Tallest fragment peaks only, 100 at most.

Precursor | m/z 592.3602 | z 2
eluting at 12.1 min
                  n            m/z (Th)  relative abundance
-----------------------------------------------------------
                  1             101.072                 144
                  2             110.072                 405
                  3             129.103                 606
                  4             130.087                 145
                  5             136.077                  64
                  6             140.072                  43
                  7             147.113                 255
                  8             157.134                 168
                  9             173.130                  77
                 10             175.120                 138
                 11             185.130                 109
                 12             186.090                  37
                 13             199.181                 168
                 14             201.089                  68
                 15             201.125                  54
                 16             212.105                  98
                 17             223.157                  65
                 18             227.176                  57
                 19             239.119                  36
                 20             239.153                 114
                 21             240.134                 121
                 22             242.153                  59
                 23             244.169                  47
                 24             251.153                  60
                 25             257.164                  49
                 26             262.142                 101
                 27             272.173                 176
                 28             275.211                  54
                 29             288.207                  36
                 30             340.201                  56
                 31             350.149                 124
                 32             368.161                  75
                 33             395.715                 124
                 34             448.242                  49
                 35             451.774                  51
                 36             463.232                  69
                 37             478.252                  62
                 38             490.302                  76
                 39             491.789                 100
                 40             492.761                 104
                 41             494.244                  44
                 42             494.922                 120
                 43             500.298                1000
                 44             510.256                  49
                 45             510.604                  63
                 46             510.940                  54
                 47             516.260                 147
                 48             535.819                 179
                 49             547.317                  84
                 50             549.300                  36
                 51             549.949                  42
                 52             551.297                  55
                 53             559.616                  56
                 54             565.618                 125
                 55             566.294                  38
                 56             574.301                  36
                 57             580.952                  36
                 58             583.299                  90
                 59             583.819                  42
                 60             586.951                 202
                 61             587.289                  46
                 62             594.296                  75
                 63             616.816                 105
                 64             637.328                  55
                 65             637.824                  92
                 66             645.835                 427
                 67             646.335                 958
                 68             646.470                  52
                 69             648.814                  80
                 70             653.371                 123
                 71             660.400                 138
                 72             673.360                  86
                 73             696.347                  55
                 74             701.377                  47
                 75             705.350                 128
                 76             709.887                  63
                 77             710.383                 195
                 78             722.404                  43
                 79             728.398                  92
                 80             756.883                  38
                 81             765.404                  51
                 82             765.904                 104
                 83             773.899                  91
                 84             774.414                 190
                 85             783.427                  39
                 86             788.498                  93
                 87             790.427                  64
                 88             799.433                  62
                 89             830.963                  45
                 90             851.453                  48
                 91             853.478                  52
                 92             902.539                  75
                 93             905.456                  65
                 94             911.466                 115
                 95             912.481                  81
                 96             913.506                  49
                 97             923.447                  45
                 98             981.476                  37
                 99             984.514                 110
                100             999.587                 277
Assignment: LAPNKLVSVDK, 99%
Molecular formula: C53H94N14O16 | Calculated monoisotopic mass: 1182.6972 Da | Error: +7.3 ppm | Bond coverage: 9 of 10 | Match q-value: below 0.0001 | Protein match: ABC transporter periplasmic binding domain protein (DEACI_4106, A0A8S0VYQ6) | Taxon: Acididesulfobacillus acetoxydans
Marked peaks:
- y1-H2O, 129.103
- y1-NH3, 130.087
- y1, 147.113
- a2, 157.134
- b2, 185.130
- y2, 262.142
- int PNK, 340.201
- y4, 448.242
- y8^2+, 451.774
- y9-NH3^2+, 491.789
- y9^2+, 500.298
- y10^2+, 535.819
- y5, 547.317
- y6, 660.400
- y7, 788.498
- y8, 902.539
- y9, 999.587
Looks chimeric with: SIGQAHLTMAR, 2+, precursor 592.82. Ions: y1 175.120, b2 201.125, y4 478.252, y6 728.398, y7 799.433, y9 984.514

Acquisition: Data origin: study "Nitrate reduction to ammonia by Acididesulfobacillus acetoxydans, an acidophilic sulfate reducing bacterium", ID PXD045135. Source species: Acididesulfobacillus acetoxydans. Experimental condition: strain: DSM 29876; material: cells; medium: anoxic basal medium with glycerol and yeast extract; time: mid-exponential phase; treatment: nitrate as electron acceptor (20 mM nitrate). Digest: trypsin. Precursors were fragmented using HCD; instrument: Orbitrap Exploris 480.